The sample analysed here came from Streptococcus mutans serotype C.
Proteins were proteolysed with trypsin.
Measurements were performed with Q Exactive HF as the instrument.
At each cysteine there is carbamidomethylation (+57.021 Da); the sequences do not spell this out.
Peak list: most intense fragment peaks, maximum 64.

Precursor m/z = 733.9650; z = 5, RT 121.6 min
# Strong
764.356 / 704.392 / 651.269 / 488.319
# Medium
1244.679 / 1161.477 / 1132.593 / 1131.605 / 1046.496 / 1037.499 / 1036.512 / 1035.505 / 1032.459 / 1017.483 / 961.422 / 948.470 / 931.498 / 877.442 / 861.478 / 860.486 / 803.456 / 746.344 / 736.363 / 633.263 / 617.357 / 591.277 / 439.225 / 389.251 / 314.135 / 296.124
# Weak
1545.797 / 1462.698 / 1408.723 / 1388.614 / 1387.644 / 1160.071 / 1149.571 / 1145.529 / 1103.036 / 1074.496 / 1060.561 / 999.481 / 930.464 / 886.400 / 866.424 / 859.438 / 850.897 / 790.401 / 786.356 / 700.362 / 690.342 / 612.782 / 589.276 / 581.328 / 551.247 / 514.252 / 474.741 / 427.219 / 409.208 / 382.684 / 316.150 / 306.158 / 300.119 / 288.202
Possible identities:
- HPETGEIIASPDTLITEDMAHYIAEAGVSEVTIR: high, 99%
Formula: C159H253N41O56S | Calculated mass: 3664.7931 Da | Cleavages seen: 17 of 33 | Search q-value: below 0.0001 | Protein match: DNA-directed RNA polymerase subunit beta' (rpoC, Q8DS47) | Position in protein: 855-888 | Organism: Streptococcus mutans
Fragment assignments: y(2) (288.202), y(3) (389.251), y(4) (488.319), y(5) (617.357), y(6) (704.392), y(7) (803.456), y(8) (860.486), y(10) (1060.561), y(11) (1131.605), y(12) (1244.679), y(19)^2+ (1046.496), y(20)^2+ (1103.036), y(26)^3+ (930.464), b(6) (651.269), b(7) (764.356), b(7)^2+ (382.684), b(8) (877.442), b(8)^2+ (439.225), b(9) (948.470), b(9)^2+ (474.741), b(10) (1035.505), y(19)-H2O^2+ (1037.499), b(6)-H2O (633.263), b(7)-H2O (746.344), b(8)-H2O (859.438), b(10)-H2O (1017.483), a(7) (736.363), internal PDT-H2O (296.124), internal SPD (300.119), internal PDT (314.135), internal VSE (316.150), internal PDTL (427.219), b(10) 13C (1036.512)